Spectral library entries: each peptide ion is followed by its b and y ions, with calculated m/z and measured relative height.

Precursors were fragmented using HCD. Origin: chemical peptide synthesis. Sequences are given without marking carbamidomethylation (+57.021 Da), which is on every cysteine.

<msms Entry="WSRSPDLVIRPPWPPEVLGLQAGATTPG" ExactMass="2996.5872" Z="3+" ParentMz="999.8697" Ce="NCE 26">
<mz>173.092 274.140 605.838 795.931 842.416 844.457 957.505 1007.039 1063.581 1092.092 1148.634 1212.663 1213.642 1248.182 1276.692 1312.211 1362.735 1362.745 1404.775 1413.259</mz>
<intensity>1000 216 202 557 157 94 126 176 306 403 419 331 168 128 122 399 146 146 259 625</intensity>
<ann>"y2" "y3" "b10++" "b13++" "b7" "b14++" "b16++" "b17++" "b18++" "b19++" "b20++" "b21++" "y13" "b22++" "b23++" "b24++" "b25++" "y26++" "b12" "b26++"</ann>
</msms>

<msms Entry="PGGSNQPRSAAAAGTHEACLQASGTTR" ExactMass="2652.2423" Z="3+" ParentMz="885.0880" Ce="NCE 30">
<mz>175.119 434.236 521.268 541.237 547.771 592.305 662.324 665.812 716.336 720.363 730.853 744.847 780.365 795.374 830.893 833.448 910.908 967.450 993.478 1023.497 1031.480 1057.014 1064.515 1066.998 1094.534 1165.571 1193.558 1222.592 1323.640 1330.617</mz>
<intensity>72 54 166 55 42 276 127 618 121 358 511 111 138 1000 549 302 238 183 549 73 235 64 783 157 62 147 583 177 267 130</intensity>
<ann>"y1" "y4" "y5" "b6" "b12++" "y6" "b15++" "y12++" "y13++" "y7" "b16++" "y14++" "y15++" "b17++" "b18++" "y8" "b19++" "b20++" "y9" "b11" "b21++" "y21++" "y10" "b22++" "b12" "b13" "y11" "b14" "b15" "y12"</ann>
</msms>

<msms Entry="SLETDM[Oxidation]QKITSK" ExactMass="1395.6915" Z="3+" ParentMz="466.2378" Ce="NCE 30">
<mz>147.113 201.123 234.145 335.193 426.236 448.277 483.750 534.274 576.372 598.795 655.337 704.430 966.492</mz>
<intensity>822 720 1000 607 224 246 227 583 148 912 79 187 138</intensity>
<ann>"y1" "b2" "y2" "y3" "y7++" "y4" "y8++" "y9++" "y5" "y10++" "y11++" "y6" "y8"</ann>
</msms>

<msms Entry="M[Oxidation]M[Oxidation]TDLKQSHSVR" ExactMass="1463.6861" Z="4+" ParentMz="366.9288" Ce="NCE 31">
<mz>175.119 249.643 274.187 281.159 293.159 295.078 318.854 357.188 357.196 361.219 390.879 421.236 477.778 498.278 511.153 535.291 585.310 585.815 713.369</mz>
<intensity>429 206 160 69 160 120 1000 347 347 858 98 838 117 188 112 121 423 37 286</intensity>
<ann>"y1" "y4++" "y2" "y7+++" "y5++" "b2" "y8+++" "y6++" "y9+++" "y3" "y10+++" "y7++" "y8++" "y4" "b4" "y9++" "y5" "y10++" "y6"</ann>
</msms>

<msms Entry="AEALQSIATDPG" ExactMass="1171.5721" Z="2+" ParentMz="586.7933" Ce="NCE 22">
<mz>173.092 201.087 272.124 288.119 385.208 389.167 460.204 513.267 573.288 600.299 660.320 713.383 784.420 788.378 885.468 1000.495</mz>
<intensity>1000 53 86 222 65 49 309 136 41 79 72 150 58 46 41 189</intensity>
<ann>"y2" "b2" "b3" "y3" "b4" "y4" "y5" "b5" "y6" "b6" "y7" "b7" "b8" "y8" "b9" "b10"</ann>
</msms>

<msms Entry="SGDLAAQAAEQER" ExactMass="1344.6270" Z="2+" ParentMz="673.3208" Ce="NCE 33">
<mz>145.061 175.119 260.088 304.162 373.172 432.220 444.209 451.720 515.246 543.781 561.263 632.300 643.305 703.337 714.342 785.379 831.396 902.433 973.470 1086.554 1201.581</mz>
<intensity>65 105 832 44 146 126 207 10 111 4 156 384 31 606 33 7 581 1000 644 40 9</intensity>
<ann>"b2" "y1" "b3" "y2" "b4" "y3" "b5" "y8++" "b6" "y10++" "y4" "y5" "b7" "y6" "b8" "b9" "y7" "y8" "y9" "y10" "y11"</ann>
</msms>

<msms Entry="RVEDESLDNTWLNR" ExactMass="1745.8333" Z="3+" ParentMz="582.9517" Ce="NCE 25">
<mz>175.119 256.177 289.162 294.666 315.148 345.190 358.664 385.219 402.246 415.206 459.725 472.720 500.246 516.267 529.741 580.265 588.325 629.289 673.305 689.373 716.321 803.416 829.405 918.443 944.432 1031.527 1058.475 1159.523 1345.602</mz>
<intensity>93 17 276 72 12 82 84 79 731 44 9 57 158 28 26 520 936 391 25 304 1000 327 408 394 433 27 226 206 10</intensity>
<ann>"y1" "b2" "y2" "y4++" "b5++" "y5++" "b6++" "b3" "y3" "b7++" "y7++" "b8++" "b4" "y8++" "b9++" "b10++" "y4" "b5" "b11++" "y5" "b6" "y6" "b7" "y7" "b8" "y8" "b9" "b10" "b11"</ann>
</msms>

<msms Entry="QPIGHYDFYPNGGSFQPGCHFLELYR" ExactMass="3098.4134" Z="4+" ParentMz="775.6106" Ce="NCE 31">
<mz>175.119 226.119 338.182 339.203 406.190 451.266 479.725 489.264 561.256 569.279 580.309 646.316 660.312 693.393 696.346 710.346 714.667 783.880 827.396 840.461 855.906 884.417 941.439 958.442 977.520 981.942 989.965 1121.505 1137.551 1194.572 1291.625 1419.684</mz>
<intensity>183 57 84 31 25 119 53 83 32 25 112 893 659 138 71 62 85 88 95 161 101 354 1000 149 177 219 598 169 48 68 696 59</intensity>
<ann>"y1" "b2" "y2" "b3" "b7++" "y3" "b8++" "y7++" "b9++" "y8++" "y4" "y10++" "y17+++" "y5" "b6" "y11++" "y18+++" "y12++" "y13++" "y6" "y14++" "y15++" "y16++" "b8" "y7" "b18++" "y17++" "b9" "y8" "y9" "y10" "y11"</ann>
</msms>

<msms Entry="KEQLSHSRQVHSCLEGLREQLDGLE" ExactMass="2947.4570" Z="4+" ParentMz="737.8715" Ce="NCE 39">
<mz>148.060 258.145 261.145 386.203 473.248 547.789 597.323 607.300 665.852 709.368 789.384 801.736 810.410 839.431 877.773 896.781 966.512 1129.585 1138.072 1193.639</mz>
<intensity>1000 66 128 68 39 89 99 56 109 117 56 73 51 46 76 58 73 53 52 70</intensity>
<ann>"y1" "b2" "y2" "b3" "b12+++" "b9++" "b10++" "b15+++" "b11++" "b12++" "b13++" "b20+++" "b7" "b21+++" "b22+++" "b23+++" "b8" "y10" "b19++" "b10"</ann>
</msms>

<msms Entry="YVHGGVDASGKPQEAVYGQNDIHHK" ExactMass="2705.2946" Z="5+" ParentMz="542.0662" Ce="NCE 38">
<mz>147.113 257.624 263.139 267.661 284.172 364.672 382.196 400.190 400.198 421.231 446.225 457.219 474.736 514.241 534.315 545.934 556.268 605.802 613.309 641.320 649.342 660.329 713.341 728.336 748.860 763.385 799.373 818.397 891.443 948.465 1111.528 1210.596 1281.633</mz>
<intensity>356 37 121 81 1000 282 257 816 816 832 50 295 387 824 387 60 401 77 543 83 289 43 80 781 49 506 168 153 102 619 372 60 38</intensity>
<ann>"y1" "b5++" "b2" "y4++" "y2" "b7++" "y6++" "b8++" "b3" "y3" "y7++" "b4" "y8++" "b5" "y4" "y14+++" "y9++" "y10++" "b6" "y11++" "y5" "y18+++" "b14++" "b7" "b15++" "y6" "b8" "y14++" "y7" "y8" "y9" "y10" "y11"</ann>
</msms>

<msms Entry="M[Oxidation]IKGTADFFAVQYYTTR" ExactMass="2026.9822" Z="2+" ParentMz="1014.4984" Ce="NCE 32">
<mz>175.119 261.127 377.214 389.222 446.243 540.278 547.291 618.328 703.341 733.355 831.400 884.439 930.468 1001.505 1148.573 1295.642 1410.669 1481.706 1582.754 1639.775 1767.870</mz>
<intensity>183 470 232 212 214 222 142 80 272 190 521 1000 342 624 474 664 450 334 212 421 61</intensity>
<ann>"y1" "b2" "y3" "b3" "b4" "y4" "b5" "b6" "y5" "b7" "y6" "y15++" "y7" "y8" "y9" "y10" "y11" "y12" "y13" "y14" "y15"</ann>
</msms>

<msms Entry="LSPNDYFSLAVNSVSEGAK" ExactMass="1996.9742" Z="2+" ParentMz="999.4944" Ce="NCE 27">
<mz>147.113 201.123 218.150 275.171 404.214 412.219 481.251 491.246 527.246 590.314 677.346 690.309 791.389 837.378 890.458 899.436 924.410 942.952 961.495 1037.494 1074.579 1108.531 1161.611 1207.599 1308.679 1321.642 1471.743 1586.770 1797.865</mz>
<intensity>28 30 12 75 36 10 19 162 40 42 87 74 302 85 380 1000 29 83 516 35 205 24 492 16 363 7 112 62 13</intensity>
<ann>"y1" "b2" "y2" "y3" "y4" "b4" "y10++" "y5" "b5" "y6" "y7" "b6" "y8" "b7" "y9" "y17++" "b8" "y18++" "y10" "b9" "y11" "b10" "y12" "b11" "y13" "b12" "y14" "y15" "y17"</ann>
</msms>

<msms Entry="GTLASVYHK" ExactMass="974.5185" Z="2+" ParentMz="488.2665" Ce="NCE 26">
<mz>147.113 159.076 272.160 284.172 317.171 343.198 352.690 409.232 415.214 430.230 447.235 459.756 529.298 546.303 633.336 692.361 704.373 817.457 829.420</mz>
<intensity>81 168 151 149 23 97 68 522 4 21 157 89 10 125 783 5 1000 362 39</intensity>
<ann>"y1" "b2" "b3" "y2" "y5++" "b4" "y6++" "y7++" "b8++" "b5" "y3" "y8++" "b6" "y4" "y5" "b7" "y6" "y7" "b8"</ann>
</msms>

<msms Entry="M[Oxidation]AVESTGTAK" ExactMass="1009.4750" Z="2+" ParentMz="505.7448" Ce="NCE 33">
<mz>147.113 218.150 219.080 318.148 477.267 564.299 693.341 792.410</mz>
<intensity>903 323 884 435 529 612 1000 773</intensity>
<ann>"y1" "y2" "b2" "b3" "y5" "y6" "y7" "y8"</ann>
</msms>